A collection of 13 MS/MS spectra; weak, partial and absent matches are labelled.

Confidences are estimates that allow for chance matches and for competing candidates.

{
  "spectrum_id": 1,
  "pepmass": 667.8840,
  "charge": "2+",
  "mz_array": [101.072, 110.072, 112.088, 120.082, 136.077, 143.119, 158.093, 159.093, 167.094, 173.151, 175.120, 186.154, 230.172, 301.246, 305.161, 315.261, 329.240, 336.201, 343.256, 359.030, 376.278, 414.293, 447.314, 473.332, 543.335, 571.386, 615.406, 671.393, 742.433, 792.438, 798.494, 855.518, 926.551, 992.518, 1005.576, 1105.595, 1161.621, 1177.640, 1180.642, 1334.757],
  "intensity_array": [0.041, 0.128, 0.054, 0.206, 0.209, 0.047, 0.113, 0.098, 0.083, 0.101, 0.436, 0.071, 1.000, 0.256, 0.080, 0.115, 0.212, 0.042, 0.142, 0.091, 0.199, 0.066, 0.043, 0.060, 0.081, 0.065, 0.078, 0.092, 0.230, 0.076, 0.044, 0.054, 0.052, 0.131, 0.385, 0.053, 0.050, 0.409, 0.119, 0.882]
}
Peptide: (+229.16)-LAEQAIASFR [almost certain]
Bond coverage: 8 of 9
Peaks accounted for:
immonium Q: 101.072
immonium R-NH3: 112.088
immonium F: 120.082
y_1-NH3: 158.093
y_1: 175.120
cleaved tag: 230.172
y_2-NH3: 305.161
a_1: 315.261
b_1: 343.256
b_2: 414.293
b_3: 543.335
b_4: 671.393
b_5: 742.433
y_7: 792.438
b_6: 855.518
b_7: 926.551
y_9: 992.518

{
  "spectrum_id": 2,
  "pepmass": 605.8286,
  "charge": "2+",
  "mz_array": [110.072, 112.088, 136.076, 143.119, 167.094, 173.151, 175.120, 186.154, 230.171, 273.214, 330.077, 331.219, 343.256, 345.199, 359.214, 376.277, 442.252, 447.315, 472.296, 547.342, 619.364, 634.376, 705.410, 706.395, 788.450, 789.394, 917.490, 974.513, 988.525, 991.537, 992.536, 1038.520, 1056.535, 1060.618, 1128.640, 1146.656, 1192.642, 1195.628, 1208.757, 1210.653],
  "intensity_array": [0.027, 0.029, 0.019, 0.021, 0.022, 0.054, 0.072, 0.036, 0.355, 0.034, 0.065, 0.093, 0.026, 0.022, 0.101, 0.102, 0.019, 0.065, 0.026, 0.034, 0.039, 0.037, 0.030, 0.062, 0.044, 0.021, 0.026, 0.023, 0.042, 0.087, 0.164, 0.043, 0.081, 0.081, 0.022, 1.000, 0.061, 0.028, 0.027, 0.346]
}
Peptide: (+229.16)-EM(+15.99)ASGNK(+229.16) [highly likely]
Bond coverage: 5 of 6
Peaks accounted for:
cleaved tag: 230.171
a_1: 331.219
b_1: 359.214
y_1: 376.277
b_2-CH4SO: 442.252
y_3: 547.342
y_4: 634.376
y_5: 705.410
y_6-CH4SO: 788.450
precursor: 1210.653

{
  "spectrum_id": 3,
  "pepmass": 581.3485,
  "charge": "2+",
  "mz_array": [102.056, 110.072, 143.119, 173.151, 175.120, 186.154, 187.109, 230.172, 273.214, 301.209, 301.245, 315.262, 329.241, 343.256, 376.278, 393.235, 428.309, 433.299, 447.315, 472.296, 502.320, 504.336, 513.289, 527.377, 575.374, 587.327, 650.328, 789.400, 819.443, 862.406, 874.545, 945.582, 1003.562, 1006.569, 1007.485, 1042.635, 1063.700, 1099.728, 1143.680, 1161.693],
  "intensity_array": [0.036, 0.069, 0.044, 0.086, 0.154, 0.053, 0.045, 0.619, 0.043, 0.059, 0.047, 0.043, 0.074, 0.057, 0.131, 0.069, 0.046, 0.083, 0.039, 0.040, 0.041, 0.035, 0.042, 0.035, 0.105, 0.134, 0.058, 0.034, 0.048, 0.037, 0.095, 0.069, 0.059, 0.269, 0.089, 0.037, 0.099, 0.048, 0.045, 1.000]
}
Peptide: (+229.16)-LEDAGAK(+229.16) [highly likely]
Bond coverage: 6 of 6
Peaks accounted for:
immonium E: 102.056
cleaved tag: 230.172
a_1: 315.262
b_1: 343.256
y_1: 376.278
y_2: 447.315
b_2: 472.296
y_3: 504.336
y_4: 575.374
b_3: 587.327
y_6: 819.443
precursor: 1161.693

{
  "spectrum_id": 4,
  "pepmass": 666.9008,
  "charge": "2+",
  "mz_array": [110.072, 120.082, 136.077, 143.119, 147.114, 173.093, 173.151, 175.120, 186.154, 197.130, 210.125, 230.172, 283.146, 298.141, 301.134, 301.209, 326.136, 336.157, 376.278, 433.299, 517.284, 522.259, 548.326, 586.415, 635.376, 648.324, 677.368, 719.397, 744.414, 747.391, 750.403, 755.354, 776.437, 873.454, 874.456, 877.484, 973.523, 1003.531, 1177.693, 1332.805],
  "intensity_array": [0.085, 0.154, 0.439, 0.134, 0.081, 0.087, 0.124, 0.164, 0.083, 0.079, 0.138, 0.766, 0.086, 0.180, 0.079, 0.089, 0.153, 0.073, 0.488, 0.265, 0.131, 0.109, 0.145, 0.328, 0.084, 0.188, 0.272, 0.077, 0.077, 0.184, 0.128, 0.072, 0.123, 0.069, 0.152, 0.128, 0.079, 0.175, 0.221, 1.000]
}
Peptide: (+229.16)-TGEMVPIK(+229.16) [highly likely]
Bond coverage: 4 of 7
Peaks accounted for:
cleaved tag: 230.172
y_1: 376.278
b_3: 517.284
y_3: 586.415
b_4: 648.324
a_5: 719.397
b_5: 747.391
precursor: 1332.805

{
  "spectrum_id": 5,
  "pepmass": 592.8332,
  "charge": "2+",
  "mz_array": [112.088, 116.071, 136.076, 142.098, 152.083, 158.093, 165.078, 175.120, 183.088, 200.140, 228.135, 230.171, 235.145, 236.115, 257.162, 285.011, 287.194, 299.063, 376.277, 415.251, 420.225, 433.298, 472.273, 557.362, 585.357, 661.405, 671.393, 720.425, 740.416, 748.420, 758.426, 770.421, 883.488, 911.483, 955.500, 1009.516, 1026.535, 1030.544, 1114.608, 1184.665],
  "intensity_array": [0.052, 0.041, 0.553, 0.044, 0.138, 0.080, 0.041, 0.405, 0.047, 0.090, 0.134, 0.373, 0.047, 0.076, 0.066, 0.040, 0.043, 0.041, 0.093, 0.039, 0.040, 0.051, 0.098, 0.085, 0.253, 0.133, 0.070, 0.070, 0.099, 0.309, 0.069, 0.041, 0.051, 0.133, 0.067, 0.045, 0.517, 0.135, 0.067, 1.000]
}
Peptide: (+229.16)-GQGLYYVR [almost certain]
Bond coverage: 7 of 7
Peaks accounted for:
immonium R-NH3: 112.088
immonium Y: 136.076
y_1-NH3: 158.093
y_1: 175.120
cleaved tag: 230.171
y_2-NH3: 257.162
b_1: 287.194
b_2: 415.251
y_3-NH3: 420.225
b_3: 472.273
a_4: 557.362
b_4: 585.357
a_5: 720.425
b_5: 748.420
y_6: 770.421
a_6: 883.488
b_6: 911.483
precursor: 1184.665

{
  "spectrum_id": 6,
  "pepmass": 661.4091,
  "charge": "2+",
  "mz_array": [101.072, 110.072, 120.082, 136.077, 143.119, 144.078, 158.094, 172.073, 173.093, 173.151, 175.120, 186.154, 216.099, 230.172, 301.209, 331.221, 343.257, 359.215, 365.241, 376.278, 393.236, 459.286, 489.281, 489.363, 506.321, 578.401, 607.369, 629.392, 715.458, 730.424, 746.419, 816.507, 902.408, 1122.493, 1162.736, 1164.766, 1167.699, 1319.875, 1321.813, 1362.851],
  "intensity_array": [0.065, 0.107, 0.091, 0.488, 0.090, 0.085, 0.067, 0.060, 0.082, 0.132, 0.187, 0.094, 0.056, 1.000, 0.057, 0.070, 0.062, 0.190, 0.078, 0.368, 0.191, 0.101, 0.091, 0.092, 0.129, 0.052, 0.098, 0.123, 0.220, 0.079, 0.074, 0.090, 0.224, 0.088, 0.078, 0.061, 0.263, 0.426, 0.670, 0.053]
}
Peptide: (+229.16)-YITPELK(+229.16) [almost certain]
Bond coverage: 5 of 6
Peaks accounted for:
immonium Y: 136.077
cleaved tag: 230.172
a_1: 365.241
y_1: 376.278
b_1: 393.236
y_2: 489.363
b_2: 506.321
b_3: 607.369
y_4: 715.458
y_5: 816.507
precursor: 1321.813

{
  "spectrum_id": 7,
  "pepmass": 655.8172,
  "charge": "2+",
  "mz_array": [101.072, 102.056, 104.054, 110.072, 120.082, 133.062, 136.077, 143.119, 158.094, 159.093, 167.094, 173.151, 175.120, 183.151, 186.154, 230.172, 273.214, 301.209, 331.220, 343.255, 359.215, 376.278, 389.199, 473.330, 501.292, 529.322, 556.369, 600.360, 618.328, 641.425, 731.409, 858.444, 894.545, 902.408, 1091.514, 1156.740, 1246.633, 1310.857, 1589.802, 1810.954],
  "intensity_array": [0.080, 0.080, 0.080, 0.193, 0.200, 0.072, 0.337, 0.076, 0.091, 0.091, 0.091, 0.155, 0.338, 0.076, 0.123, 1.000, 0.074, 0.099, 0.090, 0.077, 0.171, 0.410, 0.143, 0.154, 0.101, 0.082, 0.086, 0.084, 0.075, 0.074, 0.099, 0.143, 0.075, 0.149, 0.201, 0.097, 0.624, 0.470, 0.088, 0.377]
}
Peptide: (+229.16)-AAEIEDM(+15.99)MR [about even]; alternatively (+229.16)-AAEIEDMM(+15.99)R [about even]
The site of the modification is ambiguous.
Peaks accounted for (first sequence):
immonium E: 102.056
immonium M: 104.054
y_1-NH3: 158.094
y_1: 175.120
cleaved tag: 230.172
a_1: 273.214
b_1: 301.209
y_3-CH4SO: 389.199
b_3: 501.292
b_6: 858.444

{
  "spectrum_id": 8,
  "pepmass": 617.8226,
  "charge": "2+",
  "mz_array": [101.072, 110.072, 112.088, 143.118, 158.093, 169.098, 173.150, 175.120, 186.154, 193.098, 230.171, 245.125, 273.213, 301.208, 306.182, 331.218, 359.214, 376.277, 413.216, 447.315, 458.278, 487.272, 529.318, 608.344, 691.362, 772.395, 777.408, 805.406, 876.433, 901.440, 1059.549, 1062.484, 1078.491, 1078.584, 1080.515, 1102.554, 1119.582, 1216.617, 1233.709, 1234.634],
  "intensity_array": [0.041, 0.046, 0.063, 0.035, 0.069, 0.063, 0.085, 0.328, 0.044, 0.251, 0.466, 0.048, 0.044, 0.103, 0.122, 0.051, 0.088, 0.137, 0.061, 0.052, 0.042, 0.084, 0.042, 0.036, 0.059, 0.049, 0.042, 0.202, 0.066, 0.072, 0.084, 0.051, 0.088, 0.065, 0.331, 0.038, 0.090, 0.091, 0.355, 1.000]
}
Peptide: (+229.16)-EQFGNPASR [almost certain]
Bond coverage: 5 of 8
Peaks accounted for:
immonium Q: 101.072
immonium R-NH3: 112.088
y_1-NH3: 158.093
y_1: 175.120
cleaved tag: 230.171
y_2-NH3: 245.125
a_1: 331.218
b_1: 359.214
y_4-NH3: 413.216
b_2: 487.272
b_4: 691.362
a_5: 777.408
b_5: 805.406
y_8: 876.433
precursor: 1234.634

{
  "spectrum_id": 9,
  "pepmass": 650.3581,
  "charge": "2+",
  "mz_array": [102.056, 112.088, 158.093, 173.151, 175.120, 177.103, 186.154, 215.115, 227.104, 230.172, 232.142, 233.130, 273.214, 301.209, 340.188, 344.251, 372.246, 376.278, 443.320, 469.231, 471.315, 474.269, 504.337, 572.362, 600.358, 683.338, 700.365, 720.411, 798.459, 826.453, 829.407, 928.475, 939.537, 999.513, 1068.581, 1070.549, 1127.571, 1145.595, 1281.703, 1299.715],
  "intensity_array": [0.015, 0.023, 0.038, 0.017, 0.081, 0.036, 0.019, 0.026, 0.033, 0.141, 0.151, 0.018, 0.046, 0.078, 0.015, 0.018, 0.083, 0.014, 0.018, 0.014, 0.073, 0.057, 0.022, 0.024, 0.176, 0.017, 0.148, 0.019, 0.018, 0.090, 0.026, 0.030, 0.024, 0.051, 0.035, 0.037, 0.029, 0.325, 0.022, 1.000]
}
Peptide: (+229.16)-AAVEPELEGR [almost certain]
Bond coverage: 8 of 9
Peaks accounted for:
immonium E: 102.056
immonium R-NH3: 112.088
y_1-NH3: 158.093
y_1: 175.120
y_2-NH3: 215.115
EP internal: 227.104
cleaved tag: 230.172
y_2: 232.142
a_1: 273.214
b_1: 301.209
PEL internal: 340.188
a_2: 344.251
b_2: 372.246
a_3: 443.320
EPEL internal: 469.231
b_3: 471.315
y_4: 474.269
a_4: 572.362
b_4: 600.358
y_6-NH3: 683.338
y_6: 700.365
a_6: 798.459
b_6: 826.453
y_7: 829.407
y_8: 928.475
b_7: 939.537
y_9: 999.513
b_8: 1068.581
precursor: 1299.715

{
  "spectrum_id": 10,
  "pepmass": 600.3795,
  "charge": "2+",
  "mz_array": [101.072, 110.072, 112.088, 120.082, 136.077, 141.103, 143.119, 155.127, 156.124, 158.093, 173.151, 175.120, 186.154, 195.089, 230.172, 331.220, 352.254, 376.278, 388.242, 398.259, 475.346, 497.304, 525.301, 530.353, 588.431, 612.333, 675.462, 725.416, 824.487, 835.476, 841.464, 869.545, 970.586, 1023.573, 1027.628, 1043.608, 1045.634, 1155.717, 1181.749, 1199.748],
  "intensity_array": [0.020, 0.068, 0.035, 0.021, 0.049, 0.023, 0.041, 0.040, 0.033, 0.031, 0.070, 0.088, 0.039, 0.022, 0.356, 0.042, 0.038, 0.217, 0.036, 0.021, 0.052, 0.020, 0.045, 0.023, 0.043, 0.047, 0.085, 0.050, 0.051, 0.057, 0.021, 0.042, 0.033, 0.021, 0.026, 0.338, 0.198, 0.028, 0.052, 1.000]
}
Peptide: (+229.16)-TGHSLVK(+229.16) [almost certain]
Bond coverage: 6 of 6
Peaks accounted for:
immonium H: 110.072
cleaved tag: 230.172
b_1: 331.220
y_1: 376.278
b_2: 388.242
y_2: 475.346
a_3: 497.304
b_3: 525.301
y_3: 588.431
b_4: 612.333
y_4: 675.462
b_5: 725.416
b_6: 824.487
y_6: 869.545

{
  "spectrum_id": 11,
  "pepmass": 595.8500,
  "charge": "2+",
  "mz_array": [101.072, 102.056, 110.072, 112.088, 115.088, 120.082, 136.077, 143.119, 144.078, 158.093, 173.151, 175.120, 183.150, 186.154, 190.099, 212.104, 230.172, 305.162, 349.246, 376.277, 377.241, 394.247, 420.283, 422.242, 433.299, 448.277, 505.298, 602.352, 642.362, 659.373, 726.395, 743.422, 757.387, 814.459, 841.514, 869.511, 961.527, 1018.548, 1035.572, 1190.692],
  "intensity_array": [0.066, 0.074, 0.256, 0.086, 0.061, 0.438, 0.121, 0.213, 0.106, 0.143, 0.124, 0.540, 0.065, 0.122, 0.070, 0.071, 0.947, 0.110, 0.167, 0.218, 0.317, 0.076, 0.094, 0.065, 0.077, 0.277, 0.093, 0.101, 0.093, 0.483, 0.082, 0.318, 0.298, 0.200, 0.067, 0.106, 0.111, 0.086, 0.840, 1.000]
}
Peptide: (+229.16)-FAPGGPLFR [almost certain]
Bond coverage: 6 of 8
Peaks accounted for:
immonium R-NH3: 112.088
immonium F: 120.082
y_1-NH3: 158.093
y_1: 175.120
PGG internal: 212.104
cleaved tag: 230.172
y_2-NH3: 305.162
a_1: 349.246
b_1: 377.241
a_2: 420.283
PGGPL internal: 422.242
b_2: 448.277
b_4: 602.352
b_5: 659.373
y_7-NH3: 726.395
y_7: 743.422
y_8: 814.459
a_7: 841.514
b_7: 869.511
precursor: 1190.692

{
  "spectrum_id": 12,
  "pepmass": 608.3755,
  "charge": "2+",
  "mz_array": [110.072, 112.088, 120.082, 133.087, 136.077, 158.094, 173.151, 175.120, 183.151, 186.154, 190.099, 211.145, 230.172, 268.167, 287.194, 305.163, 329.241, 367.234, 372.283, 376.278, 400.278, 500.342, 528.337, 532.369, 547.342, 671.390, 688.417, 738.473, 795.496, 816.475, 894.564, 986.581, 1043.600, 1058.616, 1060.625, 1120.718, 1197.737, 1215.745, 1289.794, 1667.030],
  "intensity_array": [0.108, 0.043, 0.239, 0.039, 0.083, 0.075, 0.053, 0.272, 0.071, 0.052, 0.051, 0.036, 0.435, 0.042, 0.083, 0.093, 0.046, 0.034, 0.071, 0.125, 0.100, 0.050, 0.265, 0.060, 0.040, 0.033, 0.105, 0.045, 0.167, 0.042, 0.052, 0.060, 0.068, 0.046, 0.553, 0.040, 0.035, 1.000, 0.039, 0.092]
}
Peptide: (+229.16)-GLQPLGVFR [almost certain]
Bond coverage: 7 of 8
Peaks accounted for:
immonium R-NH3: 112.088
immonium F: 120.082
y_1-NH3: 158.094
y_1: 175.120
cleaved tag: 230.172
PLG internal: 268.167
b_1: 287.194
y_2-NH3: 305.163
PLGV internal: 367.234
a_2: 372.283
b_2: 400.278
a_3: 500.342
b_3: 528.337
y_6-NH3: 671.390
y_6: 688.417
b_5: 738.473
b_6: 795.496
y_7: 816.475
b_7: 894.564
precursor: 1215.745

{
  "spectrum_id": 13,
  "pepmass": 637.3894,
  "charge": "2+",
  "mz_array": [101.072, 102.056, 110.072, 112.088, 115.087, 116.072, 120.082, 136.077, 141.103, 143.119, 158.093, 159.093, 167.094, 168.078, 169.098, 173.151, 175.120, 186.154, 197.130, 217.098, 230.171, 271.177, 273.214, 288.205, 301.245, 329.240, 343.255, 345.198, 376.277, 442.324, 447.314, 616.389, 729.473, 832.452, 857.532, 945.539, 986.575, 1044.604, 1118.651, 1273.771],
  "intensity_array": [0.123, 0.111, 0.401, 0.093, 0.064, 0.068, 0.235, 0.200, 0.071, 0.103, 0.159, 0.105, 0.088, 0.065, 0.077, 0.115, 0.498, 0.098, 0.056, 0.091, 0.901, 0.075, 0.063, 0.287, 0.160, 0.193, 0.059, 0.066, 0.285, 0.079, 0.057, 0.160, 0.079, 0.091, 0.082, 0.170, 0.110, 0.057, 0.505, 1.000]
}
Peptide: (+229.16)-VISSIQELR [almost certain]
Bond coverage: 7 of 8
Peaks accounted for:
immonium Q: 101.072
immonium E: 102.056
immonium R-NH3: 112.088
y_1-NH3: 158.093
y_1: 175.120
cleaved tag: 230.171
y_2-NH3: 271.177
y_2: 288.205
a_1: 301.245
b_1: 329.240
b_2: 442.324
b_4: 616.389
b_5: 729.473
y_7: 832.452
b_6: 857.532
y_8: 945.539
b_7: 986.575
precursor: 1273.771

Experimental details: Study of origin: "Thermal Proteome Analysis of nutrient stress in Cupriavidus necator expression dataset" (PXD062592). The material is from Cupriavidus necator H16. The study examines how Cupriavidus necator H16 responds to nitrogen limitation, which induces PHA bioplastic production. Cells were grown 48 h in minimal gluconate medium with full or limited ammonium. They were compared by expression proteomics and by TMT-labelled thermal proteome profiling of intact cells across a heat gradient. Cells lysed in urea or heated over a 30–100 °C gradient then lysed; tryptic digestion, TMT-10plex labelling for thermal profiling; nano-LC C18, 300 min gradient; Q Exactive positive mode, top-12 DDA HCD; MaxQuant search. The protease here was trypsin. For these measurements the instrument was Q Exactive. Where isotope peaks gave a fragment's charge, it was converted to its singly charged m/z.